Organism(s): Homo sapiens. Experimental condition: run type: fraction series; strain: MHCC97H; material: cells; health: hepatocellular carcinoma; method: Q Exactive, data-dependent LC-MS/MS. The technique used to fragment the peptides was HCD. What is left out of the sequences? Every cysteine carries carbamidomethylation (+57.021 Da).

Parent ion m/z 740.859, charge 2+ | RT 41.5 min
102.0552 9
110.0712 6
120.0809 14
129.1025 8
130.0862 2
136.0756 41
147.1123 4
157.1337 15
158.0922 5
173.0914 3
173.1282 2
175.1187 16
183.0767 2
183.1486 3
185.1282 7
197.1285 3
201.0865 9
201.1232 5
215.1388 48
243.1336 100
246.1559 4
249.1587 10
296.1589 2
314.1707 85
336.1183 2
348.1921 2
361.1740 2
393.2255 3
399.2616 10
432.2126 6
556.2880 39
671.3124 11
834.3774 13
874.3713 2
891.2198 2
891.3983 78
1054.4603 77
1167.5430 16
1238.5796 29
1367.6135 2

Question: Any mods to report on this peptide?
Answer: No, none.

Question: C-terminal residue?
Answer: Arginine (R).

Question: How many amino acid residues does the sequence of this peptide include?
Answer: A total of 12 residues.

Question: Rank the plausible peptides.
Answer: LEALYGYDYFAR (confidence 99%)

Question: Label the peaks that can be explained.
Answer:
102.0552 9 immonium E
110.0712 6 unknown
120.0809 14 immonium F
129.1025 8 unknown
130.0862 2 unknown
136.0756 41 immonium Y
147.1123 4 unknown
157.1337 15 internal AL-CO
158.0922 5 y1-NH3
173.0914 3 internal EA-CO
173.1282 2 unknown
175.1187 16 y1
183.0767 2 internal EA-H2O
183.1486 3 unknown
185.1282 7 internal AL
197.1285 3 unknown
201.0865 9 internal EA
201.1232 5 unknown
215.1388 48 a2
243.1336 100 b2
246.1559 4 y2
249.1587 10 unknown
296.1589 2 b3-H2O
314.1707 85 b3
336.1183 2 internal GYD
348.1921 2 internal ALY
361.1740 2 unknown
393.2255 3 y3
399.2616 10 unknown
432.2126 6 unknown
556.2880 39 y4
671.3124 11 y5
834.3774 13 y6
874.3713 2 y7-NH3
891.2198 2 unknown
891.3983 78 y7
1054.4603 77 y8
1167.5430 16 y9
1238.5796 29 y10
1367.6135 2 y11